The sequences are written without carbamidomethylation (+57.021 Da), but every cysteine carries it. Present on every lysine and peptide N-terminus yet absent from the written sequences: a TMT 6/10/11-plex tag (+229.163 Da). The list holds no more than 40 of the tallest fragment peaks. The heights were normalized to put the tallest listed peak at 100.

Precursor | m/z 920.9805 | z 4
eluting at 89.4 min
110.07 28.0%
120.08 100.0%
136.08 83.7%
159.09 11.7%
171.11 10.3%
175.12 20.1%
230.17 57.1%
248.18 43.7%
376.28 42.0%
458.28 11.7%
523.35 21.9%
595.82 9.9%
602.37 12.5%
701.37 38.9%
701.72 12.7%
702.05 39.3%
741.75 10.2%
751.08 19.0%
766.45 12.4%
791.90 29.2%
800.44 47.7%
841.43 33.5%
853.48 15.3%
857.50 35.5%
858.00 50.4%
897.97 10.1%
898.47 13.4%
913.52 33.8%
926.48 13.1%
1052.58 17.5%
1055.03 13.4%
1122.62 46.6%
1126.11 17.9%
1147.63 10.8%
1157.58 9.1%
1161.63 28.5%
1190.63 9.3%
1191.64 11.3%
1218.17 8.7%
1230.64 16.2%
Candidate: SQIGQDCVIHSGAVIGAEGFGFVPTASGWFK
Match confidence: good, 90%
Formula: C162[13C]8H256N40[15N]2O47S | Precursor error: +1.8 ppm | Taxon: Synechococcus elongatus
Interpreted peaks: 110.07 immonium H | 120.08 immonium F | 159.09 immonium W | 230.17 intact tag | 376.28 y1+ | 523.35 y2+ | 766.45 y4+ | 791.90 b13++ | 841.43 b14++ | 853.48 y5+ | 897.97 b15++ | 898.47 b15++ isotope | 926.48 b16++ | 1055.03 b19++ | 1122.62 y8+ | 1230.64 b9+

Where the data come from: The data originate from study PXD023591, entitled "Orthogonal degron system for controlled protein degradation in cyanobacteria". The analysed material came from Synechococcus elongatus PCC 7942 = FACHB-805. Proteins were subjected to digestion with trypsin.